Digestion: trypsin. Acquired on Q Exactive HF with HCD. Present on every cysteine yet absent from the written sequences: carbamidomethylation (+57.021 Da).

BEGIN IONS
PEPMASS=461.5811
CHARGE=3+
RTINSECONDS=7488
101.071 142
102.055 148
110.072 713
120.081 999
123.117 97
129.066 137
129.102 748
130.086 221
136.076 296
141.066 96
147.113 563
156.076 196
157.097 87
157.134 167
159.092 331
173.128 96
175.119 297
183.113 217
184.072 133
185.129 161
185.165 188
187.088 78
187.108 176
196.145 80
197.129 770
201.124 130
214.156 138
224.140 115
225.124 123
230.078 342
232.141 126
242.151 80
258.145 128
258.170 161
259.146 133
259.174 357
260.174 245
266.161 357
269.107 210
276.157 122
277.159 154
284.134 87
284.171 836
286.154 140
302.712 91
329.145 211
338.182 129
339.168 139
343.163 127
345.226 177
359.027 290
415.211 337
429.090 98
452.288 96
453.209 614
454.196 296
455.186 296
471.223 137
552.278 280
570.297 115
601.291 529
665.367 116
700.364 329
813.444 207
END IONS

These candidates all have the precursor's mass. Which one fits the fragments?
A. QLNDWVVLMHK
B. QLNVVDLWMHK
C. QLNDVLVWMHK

C, QLNDVLVWMHK. Count of matched b and y ions: 5 for A, 5 for B and 9 for C.

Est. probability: 0.99
Matched peaks:
  101.07 a1+
  110.07 imm H
  129.10 y1-H2O+
  130.09 y1-NH3+
  147.11 y1+
  159.09 imm W
  214.16 a2+
  224.14 b2-H2O+
  225.12 b2-NH3+
  230.08 internal ND
  242.15 b2+
  266.16 y2-H2O+
  269.11 internal MH
  284.17 y2+
  286.15 internal VW
  329.15 internal NDV
  338.18 b3-H2O+
  339.17 b3-NH3+
  343.16 internal LND
  415.21 y3+
  453.21 b4-H2O+
  454.20 b4-NH3+
  455.19 internal WMH
  471.22 b4+
  552.28 b5-H2O+
  570.30 b5+
  601.29 y4+
  665.37 b6-H2O+
  700.36 y5+
  813.44 y6+